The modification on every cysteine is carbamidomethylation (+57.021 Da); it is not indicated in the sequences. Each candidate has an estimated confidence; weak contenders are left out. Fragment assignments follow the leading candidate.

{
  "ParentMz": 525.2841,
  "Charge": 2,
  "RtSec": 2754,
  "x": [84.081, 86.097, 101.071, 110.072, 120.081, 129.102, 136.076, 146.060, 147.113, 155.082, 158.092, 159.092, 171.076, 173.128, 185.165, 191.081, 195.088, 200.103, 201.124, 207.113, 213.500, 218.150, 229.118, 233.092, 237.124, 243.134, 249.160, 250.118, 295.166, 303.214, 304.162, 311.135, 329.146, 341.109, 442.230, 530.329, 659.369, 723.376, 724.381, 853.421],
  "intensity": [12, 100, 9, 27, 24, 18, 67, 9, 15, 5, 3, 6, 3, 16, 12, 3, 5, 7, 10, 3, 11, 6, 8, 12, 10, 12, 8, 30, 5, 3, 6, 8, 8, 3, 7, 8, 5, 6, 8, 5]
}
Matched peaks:
m/z 84.08: imm(K-NH3)
m/z 86.10: imm(L/I)
m/z 101.07: imm(Q)
m/z 129.10: y1-H2O
m/z 136.08: imm(Y)
m/z 147.11: y1
m/z 200.10: int. AQ
m/z 201.12: y2-NH3
m/z 218.15: y2
m/z 243.13: int. LE
m/z 250.12: a2
m/z 311.14: int. EAQ-H2O
m/z 329.15: int. EAQ
m/z 442.23: int. LEAQ
m/z 530.33: y5
m/z 659.37: y6
Top hit: NYLEAQIAK - 95%
Elemental formula: C47H76N12O15 | Calculated mass: 1048.5553 Da | Mass error: -1.6 ppm | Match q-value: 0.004 | Protein: PX domain-containing protein LEC1 (LEC1, Q06839) | Position in protein: 1064-1072 | Measured neutral mass: 1048.554 Da

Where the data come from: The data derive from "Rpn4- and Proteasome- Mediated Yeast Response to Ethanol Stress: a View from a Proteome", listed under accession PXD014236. Sample from Saccharomyces cerevisiae. Conditions of this sample: medium: YPD. Proteolysis was carried out with trypsin. Spectrometer: Q Exactive HF.